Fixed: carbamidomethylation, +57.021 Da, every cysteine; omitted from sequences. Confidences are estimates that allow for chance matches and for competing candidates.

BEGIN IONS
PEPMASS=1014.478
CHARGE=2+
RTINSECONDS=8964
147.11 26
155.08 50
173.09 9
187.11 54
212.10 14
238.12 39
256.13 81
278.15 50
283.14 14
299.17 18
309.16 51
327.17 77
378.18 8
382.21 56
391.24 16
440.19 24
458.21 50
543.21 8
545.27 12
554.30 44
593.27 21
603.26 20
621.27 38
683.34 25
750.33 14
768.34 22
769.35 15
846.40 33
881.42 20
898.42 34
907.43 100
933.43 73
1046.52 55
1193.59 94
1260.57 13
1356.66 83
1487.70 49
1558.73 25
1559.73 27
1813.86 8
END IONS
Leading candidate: DVPGTAMYFLSYEYLMK
P(correct): 99%
Formula: C95H138N18O27S2 | Calculated mass: 2026.9420 Da | Bond coverage: 13 of 16 | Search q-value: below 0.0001 | Measured neutral mass: 2026.941 Da | Residues whose order the peaks leave open: D1-V2, P3-T5
Fragment ions:
147.11	y1
155.08	int. PG
173.09	int. TA
187.11	a2
238.12	int. PGT-H2O
256.13	int. PGT
278.15	y2
327.17	int. PGTA
391.24	y3
458.21	int. PGTAM
554.30	y4
621.27	int. PGTAMY
683.34	y5
846.40	y6
898.42	y15-H2O^2+
907.43	y15^2+
933.43	y7
1046.52	y8
1193.59	y9
1356.66	y10
1487.70	y11
1558.73	y12
1559.73	y12 isotope
1813.86	y15

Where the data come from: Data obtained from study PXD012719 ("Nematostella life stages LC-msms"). In terms of species, the sample is from Nematostella vectensis. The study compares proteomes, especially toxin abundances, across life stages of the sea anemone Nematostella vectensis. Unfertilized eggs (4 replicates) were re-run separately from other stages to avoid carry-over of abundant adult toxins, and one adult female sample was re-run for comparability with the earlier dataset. The proteins had been digested by trypsin. Spectra were acquired by HCD fragmentation; the instrument was Q Exactive.